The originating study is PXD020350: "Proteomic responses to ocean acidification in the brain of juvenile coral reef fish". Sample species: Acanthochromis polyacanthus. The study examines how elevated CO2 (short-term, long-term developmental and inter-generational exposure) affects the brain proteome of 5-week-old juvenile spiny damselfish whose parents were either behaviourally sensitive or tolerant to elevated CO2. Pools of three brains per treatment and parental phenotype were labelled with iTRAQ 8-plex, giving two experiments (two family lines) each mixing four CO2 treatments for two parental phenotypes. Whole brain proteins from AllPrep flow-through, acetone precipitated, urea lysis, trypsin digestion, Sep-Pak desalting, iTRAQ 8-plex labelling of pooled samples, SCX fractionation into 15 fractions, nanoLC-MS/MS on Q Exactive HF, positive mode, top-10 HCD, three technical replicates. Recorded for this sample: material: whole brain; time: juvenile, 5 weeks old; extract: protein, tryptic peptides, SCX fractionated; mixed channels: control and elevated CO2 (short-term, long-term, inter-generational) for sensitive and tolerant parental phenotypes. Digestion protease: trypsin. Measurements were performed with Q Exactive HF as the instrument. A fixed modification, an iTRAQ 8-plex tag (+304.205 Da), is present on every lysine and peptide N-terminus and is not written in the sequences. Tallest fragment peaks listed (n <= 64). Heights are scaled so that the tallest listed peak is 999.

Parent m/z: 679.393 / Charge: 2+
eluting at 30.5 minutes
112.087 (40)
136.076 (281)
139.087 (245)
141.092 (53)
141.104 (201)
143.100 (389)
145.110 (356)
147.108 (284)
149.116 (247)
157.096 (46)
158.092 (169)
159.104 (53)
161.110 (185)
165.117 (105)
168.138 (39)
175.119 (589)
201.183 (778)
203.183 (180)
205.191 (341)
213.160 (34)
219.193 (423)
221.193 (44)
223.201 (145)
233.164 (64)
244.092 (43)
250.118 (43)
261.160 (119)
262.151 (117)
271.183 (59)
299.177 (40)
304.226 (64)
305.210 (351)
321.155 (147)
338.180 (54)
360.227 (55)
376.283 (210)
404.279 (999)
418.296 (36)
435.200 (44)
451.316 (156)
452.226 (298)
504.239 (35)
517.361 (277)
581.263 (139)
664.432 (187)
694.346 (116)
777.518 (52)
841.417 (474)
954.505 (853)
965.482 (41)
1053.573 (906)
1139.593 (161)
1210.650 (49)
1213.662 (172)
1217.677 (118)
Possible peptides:
  VIFLENYR | near certain, 99%
Modifications: only the fixed ones
Matched intensity: 47%
Bond coverage: 7 of 7
Neutral mass: 1356.771 Da
Residues whose order the peaks leave open: none
Matched peaks: 404.279 b1+; 954.505 y7+; 175.119 y1+; 841.417 y6+; 305.210 cleaved tag; 452.226 y3+; 136.076 immonium Y; 517.361 b2+; 376.283 a1+; 664.432 b3+; 158.092 y1-NH3+; 321.155 y2-NH3+; 581.263 y4+; 261.160 internal IF; 694.346 y5+; 233.164 internal IF-CO; 338.180 y2+; 777.518 b4+; 435.200 y3-NH3+; 244.092 internal EN; 112.087 immonium R-NH3